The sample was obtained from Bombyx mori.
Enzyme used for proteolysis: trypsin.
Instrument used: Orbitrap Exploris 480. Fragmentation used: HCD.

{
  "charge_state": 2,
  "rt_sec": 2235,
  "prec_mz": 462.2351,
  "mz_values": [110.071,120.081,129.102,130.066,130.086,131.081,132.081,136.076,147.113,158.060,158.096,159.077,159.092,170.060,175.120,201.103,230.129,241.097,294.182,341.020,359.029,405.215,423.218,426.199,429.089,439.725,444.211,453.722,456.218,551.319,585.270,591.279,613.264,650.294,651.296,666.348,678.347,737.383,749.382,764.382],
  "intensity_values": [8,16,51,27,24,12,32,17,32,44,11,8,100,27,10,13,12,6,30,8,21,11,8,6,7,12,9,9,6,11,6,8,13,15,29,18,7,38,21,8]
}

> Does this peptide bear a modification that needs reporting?
No, none to report.

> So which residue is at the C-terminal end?
Lysine, symbol K.

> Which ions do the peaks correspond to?
imm W at 159.092, y1-H2O at 129.102, y6 at 737.383, y1 at 147.113, y2 at 294.182, y1-NH3 at 130.086, y5 at 666.348, imm F at 120.081, b5-NH3 at 613.264, a2 at 230.129, y4 at 551.319, y3-H2O at 405.215, precursor-NH3 2+ at 453.722, internal ADKE at 444.211

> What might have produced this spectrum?
1) WADKEFK [almost certain, 99%]

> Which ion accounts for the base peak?
What appears at m/z 159.092 is imm W, namely the immonium ion of tryptophan.

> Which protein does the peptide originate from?
Small ribosomal subunit protein uS12 (S23, Q66SV4), residues 22 to 28.

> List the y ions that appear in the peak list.
y1, y2, y4, y5 and y6.

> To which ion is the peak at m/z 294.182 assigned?
The peak at m/z 294.182 is the ion y2, which here means the last 2 residues (FK), charge 1+.